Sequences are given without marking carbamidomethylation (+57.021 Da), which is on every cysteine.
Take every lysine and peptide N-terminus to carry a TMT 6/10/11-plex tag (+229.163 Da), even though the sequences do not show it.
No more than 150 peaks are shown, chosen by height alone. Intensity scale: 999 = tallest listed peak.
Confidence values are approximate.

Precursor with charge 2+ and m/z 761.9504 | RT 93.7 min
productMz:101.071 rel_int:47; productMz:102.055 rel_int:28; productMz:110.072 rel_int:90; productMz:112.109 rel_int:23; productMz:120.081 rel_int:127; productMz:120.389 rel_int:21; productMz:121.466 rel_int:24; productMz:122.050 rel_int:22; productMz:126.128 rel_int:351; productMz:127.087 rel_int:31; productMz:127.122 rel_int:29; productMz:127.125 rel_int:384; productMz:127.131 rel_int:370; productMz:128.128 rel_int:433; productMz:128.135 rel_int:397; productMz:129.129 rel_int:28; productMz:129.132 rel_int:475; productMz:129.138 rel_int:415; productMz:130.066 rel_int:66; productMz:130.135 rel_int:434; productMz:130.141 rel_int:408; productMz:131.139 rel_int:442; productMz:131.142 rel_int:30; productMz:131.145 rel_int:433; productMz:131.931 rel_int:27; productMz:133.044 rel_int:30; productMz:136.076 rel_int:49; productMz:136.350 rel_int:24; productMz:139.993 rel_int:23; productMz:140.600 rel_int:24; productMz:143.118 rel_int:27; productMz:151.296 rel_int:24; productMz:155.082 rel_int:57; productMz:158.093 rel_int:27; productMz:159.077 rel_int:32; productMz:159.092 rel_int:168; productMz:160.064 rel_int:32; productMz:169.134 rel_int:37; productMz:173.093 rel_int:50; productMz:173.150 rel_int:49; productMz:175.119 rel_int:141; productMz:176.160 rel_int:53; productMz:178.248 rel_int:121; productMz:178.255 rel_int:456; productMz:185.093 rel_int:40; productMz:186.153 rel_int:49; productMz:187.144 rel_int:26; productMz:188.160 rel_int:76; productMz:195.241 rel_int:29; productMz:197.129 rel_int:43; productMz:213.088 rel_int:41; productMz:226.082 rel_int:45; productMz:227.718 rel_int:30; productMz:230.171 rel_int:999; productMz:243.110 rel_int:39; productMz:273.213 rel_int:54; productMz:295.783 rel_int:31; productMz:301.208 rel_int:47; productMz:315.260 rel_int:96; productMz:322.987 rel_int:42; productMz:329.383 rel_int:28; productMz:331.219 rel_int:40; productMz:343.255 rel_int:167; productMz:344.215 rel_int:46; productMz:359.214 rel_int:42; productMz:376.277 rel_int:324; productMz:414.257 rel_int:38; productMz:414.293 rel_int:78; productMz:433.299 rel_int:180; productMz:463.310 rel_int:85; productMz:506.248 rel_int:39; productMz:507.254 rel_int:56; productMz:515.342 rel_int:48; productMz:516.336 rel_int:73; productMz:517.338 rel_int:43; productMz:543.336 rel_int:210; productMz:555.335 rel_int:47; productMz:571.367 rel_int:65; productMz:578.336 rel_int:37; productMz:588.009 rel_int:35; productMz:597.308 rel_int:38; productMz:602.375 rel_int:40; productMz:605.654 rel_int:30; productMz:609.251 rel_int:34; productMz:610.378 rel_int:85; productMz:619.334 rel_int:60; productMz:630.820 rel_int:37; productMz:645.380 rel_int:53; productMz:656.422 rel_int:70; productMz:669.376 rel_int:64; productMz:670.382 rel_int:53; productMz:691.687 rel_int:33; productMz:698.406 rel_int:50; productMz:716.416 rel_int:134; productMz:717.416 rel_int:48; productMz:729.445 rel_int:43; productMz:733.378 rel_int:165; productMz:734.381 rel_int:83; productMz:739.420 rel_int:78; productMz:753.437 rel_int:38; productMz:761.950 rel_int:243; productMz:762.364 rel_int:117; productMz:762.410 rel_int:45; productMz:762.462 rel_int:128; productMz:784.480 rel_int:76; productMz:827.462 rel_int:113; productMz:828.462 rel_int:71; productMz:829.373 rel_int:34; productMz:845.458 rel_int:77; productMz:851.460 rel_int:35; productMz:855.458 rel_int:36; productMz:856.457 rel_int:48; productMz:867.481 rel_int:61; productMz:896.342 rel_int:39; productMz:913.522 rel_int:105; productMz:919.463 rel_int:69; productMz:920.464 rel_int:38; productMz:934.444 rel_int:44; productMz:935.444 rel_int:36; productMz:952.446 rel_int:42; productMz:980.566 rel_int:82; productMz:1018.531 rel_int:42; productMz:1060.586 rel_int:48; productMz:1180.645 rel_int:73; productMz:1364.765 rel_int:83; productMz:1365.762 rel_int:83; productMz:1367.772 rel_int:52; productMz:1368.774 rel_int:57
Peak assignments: y_1 376.28, y_2 463.31, y_3 610.38, y_4 739.42, y_5 867.48, y_6 980.57, y_8 1180.65, b_1 343.26, b_2 414.29, b_3 543.34, b_4 656.42, b_5 784.48, b_6 913.52, b_7 1060.59, a_1 315.26, a_3 515.34, parent-NH3²⁺ 753.44, parent²⁺ 761.95, immonium Q 101.07, immonium E 102.06, immonium F 120.08, intact tag 230.17, reporter ion 126.13, reporter ion 127.12, reporter ion 127.13, reporter ion 127.13, reporter ion 128.13, reporter ion 128.14, reporter ion 129.13, reporter ion 129.13, reporter ion 129.14, reporter ion 130.14, reporter ion 130.14, reporter ion 131.14, reporter ion 131.14, reporter ion 131.15
Sequence: IAELQEFSK, probability 0.99
Chemical formula: C64[13C]8H117N13[15N]2O20 | Calculated monoisotopic mass: 1521.8808 Da | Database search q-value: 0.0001 | Organism: Desulfitobacterium hafniense | Order not fixed by the main ion series: none

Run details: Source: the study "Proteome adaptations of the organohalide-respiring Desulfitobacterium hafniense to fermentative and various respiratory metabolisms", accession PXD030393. The sample analysed here came from Desulfitobacterium hafniense DCB-2. Conditions of this sample: strain: DCB-2; material: cells; extract: OFF-Gel peptide fraction; fraction: 01. Proteins were subjected to digestion with trypsin. Mass spectrometer Orbitrap Fusion Lumos, fragmentation HCD.